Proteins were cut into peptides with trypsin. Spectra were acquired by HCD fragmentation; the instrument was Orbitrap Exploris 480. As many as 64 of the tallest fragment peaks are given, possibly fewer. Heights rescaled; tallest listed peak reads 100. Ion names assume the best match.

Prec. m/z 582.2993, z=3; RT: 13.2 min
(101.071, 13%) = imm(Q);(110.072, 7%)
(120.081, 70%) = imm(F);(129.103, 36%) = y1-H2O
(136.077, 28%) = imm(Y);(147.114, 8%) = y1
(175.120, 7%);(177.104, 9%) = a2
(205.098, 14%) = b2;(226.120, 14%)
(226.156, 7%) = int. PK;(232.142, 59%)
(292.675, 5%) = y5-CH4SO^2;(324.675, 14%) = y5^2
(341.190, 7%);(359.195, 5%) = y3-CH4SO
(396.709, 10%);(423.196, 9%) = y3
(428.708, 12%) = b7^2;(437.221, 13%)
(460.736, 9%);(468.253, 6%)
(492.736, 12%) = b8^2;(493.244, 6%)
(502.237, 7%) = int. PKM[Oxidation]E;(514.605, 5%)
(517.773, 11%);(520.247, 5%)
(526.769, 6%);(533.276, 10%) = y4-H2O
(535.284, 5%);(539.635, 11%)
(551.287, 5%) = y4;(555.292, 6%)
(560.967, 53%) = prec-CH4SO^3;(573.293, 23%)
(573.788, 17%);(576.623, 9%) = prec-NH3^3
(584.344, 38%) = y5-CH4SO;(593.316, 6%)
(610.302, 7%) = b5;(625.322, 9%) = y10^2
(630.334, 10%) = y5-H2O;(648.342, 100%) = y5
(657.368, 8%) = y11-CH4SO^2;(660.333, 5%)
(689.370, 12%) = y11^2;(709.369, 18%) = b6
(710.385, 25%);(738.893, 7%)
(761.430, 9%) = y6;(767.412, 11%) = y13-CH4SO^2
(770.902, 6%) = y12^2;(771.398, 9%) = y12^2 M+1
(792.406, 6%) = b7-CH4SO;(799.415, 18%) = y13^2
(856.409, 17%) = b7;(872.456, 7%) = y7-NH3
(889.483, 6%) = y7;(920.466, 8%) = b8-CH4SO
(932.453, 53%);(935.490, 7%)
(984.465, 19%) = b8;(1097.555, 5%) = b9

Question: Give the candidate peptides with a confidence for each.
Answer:
1) FGYKNVM[Oxidation]QIPKM[Oxidation]EK - near certain

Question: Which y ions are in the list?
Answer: y1, y3, y4, y5, y6, y7, y10, y11, y12 and y13.

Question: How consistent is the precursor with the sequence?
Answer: Using the theoretical m/z of 582.2969, one obtains an error of +4.2 ppm.